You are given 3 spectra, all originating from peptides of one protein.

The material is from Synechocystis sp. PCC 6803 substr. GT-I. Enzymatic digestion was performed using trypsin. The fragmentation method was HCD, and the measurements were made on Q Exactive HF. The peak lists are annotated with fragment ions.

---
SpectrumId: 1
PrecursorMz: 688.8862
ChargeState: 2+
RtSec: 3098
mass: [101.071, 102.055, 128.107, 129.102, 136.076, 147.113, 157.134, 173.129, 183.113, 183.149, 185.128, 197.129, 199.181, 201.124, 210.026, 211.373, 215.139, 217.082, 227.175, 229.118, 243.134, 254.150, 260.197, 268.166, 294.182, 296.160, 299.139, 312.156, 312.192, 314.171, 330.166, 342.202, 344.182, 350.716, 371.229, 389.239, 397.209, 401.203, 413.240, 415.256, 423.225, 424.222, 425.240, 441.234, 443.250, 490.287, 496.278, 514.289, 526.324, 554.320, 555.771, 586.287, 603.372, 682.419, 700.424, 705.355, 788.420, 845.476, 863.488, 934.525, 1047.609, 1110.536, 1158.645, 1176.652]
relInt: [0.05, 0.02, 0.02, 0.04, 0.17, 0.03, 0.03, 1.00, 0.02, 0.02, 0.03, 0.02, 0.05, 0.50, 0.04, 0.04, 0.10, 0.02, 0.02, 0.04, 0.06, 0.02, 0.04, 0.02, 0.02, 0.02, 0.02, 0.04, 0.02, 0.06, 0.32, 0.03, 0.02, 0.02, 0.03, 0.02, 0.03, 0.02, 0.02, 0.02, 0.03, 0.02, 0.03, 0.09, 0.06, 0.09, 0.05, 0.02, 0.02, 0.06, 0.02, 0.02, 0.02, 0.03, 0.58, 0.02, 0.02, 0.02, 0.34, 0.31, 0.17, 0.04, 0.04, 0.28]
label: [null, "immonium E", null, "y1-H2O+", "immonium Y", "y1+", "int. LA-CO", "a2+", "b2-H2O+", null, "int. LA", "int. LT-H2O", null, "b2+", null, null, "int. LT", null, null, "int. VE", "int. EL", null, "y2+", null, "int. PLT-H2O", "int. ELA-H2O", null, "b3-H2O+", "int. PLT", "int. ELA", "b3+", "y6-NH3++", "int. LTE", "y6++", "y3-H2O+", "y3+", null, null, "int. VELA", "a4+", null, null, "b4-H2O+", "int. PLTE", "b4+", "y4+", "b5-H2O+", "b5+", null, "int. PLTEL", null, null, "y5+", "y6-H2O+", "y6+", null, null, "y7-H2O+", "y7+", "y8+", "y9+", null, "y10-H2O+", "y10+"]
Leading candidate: TVELAYPLTELK (0.99)

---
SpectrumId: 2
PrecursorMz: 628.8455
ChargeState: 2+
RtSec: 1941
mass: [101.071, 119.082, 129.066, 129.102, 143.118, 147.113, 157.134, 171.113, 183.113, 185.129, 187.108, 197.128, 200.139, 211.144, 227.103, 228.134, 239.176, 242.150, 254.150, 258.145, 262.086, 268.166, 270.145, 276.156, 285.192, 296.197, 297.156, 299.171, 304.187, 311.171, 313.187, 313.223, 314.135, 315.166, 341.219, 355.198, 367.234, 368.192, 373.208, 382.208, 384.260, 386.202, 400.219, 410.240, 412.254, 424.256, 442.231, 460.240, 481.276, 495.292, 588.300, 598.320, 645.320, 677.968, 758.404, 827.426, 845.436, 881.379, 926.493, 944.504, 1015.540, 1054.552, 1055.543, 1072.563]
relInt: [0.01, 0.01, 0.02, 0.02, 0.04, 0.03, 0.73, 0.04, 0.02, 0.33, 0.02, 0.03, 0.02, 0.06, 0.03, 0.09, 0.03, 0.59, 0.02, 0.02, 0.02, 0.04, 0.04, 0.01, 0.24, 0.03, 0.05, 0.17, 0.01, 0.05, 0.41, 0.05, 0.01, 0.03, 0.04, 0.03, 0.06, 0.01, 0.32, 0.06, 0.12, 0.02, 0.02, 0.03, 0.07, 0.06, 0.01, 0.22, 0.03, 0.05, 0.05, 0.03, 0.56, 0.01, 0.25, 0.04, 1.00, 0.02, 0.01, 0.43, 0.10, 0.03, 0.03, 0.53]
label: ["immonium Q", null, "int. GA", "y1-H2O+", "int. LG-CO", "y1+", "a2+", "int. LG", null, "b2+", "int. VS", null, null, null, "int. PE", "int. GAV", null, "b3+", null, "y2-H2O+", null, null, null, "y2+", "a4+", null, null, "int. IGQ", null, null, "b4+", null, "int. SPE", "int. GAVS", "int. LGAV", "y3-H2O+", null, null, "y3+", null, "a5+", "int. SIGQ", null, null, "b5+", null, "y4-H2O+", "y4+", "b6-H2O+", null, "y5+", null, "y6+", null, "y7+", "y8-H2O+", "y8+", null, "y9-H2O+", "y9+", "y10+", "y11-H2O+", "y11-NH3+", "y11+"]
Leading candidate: ALGAVSIGQSPEK (0.99)

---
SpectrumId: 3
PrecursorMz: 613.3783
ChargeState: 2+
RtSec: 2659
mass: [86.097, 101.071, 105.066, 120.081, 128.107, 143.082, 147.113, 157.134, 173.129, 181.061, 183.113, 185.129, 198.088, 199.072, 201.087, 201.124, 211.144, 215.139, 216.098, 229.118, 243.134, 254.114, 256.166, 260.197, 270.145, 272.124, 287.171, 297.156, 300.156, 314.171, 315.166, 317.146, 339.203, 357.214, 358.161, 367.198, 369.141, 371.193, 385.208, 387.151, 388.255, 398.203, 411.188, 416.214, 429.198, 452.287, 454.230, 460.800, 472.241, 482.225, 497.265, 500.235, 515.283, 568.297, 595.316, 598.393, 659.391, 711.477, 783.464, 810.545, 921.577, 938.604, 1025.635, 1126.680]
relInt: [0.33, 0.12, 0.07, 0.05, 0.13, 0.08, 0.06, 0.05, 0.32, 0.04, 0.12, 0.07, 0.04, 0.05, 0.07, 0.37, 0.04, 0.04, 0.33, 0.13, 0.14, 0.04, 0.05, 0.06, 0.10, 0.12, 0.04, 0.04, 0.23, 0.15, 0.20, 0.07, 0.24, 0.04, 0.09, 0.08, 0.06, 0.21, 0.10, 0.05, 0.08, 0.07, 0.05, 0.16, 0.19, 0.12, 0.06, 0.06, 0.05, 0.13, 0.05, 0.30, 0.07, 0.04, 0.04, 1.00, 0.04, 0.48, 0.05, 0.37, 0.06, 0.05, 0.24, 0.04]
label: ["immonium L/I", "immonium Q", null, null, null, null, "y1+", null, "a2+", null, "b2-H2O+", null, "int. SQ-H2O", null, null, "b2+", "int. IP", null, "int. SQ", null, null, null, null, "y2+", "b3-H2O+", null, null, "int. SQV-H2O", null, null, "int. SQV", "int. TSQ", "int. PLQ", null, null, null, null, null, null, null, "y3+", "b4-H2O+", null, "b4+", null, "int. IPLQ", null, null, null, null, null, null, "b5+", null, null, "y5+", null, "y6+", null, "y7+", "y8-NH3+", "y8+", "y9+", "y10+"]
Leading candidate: VTSQVIPLQLK (0.99)

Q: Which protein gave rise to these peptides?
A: Aminopeptidase N (ape2, P74527).

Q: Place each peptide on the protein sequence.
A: VTSQVIPLQLK (508-518), TVELAYPLTELK (546-557), ALGAVSIGQSPEK (746-758).

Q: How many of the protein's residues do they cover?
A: Out of 869 residues, 36; that is 4%.